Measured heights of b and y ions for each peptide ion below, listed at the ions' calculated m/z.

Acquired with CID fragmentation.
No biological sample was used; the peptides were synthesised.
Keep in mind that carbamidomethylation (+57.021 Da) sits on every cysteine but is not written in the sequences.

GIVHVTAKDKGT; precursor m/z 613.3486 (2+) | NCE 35
<pre>
525.3087 = 100 b10++
553.8195 = 69 b11++
478.7616 = 62 y9++
720.3887 = 55 y7
506.3085 = 52 b5
819.4570 = 28 y8
528.2958 = 27 y10++
407.2401 = 22 b4
548.3038 = 13 y5
584.8379 = 13 y11++
921.5153 = 13 b9
956.5160 = 13 y9
305.1819 = 7 y3
420.2089 = 7 y4
619.3409 = 6 y6
678.3933 = 6 b7
806.4883 = 5 b8
270.1812 = 3 b3
461.2613 = 3 b9++
304.1818 = 2 b6++
410.2322 = 2 y8++
607.3562 = 2 b6
1106.6317 = 2 b11
403.7478 = 1 b8++
1049.6102 = 1 b10
</pre>

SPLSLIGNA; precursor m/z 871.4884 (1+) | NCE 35
<pre>
611.3763 = 100 b6
782.4407 = 72 b8
498.2922 = 31 b5
668.3978 = 26 b7
574.3195 = 11 y6
687.4036 = 6 y7
298.1761 = 5 b3
487.2875 = 5 y5
385.2082 = 4 b4
784.4564 = 3 y8
374.2034 = 2 y4
</pre>

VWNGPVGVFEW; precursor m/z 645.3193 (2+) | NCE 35
<pre>
481.2082 = 100 y3
809.4304 = 88 b8
1085.5415 = 53 b10
637.2980 = 51 y5
956.4988 = 31 b9
205.0972 = 22 y1
890.4407 = 22 y8
334.1397 = 16 y2
653.3406 = 12 b6
833.4192 = 12 y7
400.1979 = 10 b3
580.2766 = 8 y4
457.2194 = 6 b4
710.3621 = 6 b7
286.1550 = 4 b2
554.2722 = 2 b5
</pre>

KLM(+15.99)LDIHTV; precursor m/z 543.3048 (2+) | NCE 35
<pre>
484.7653 = 100 b8++
617.3327 = 68 b5
434.2415 = 49 b7++
469.2769 = 31 y4
502.3058 = 24 b4
867.4757 = 20 b7
730.4167 = 17 b6
219.1339 = 9 y2
957.5074 = 8 y8
844.4233 = 6 y7
356.1928 = 5 y3
242.1863 = 3 b2
479.2573 = 3 y8++
697.3879 = 3 y6
389.2217 = 2 b3
584.3038 = 2 y5
251.6565 = 1 b4++
</pre>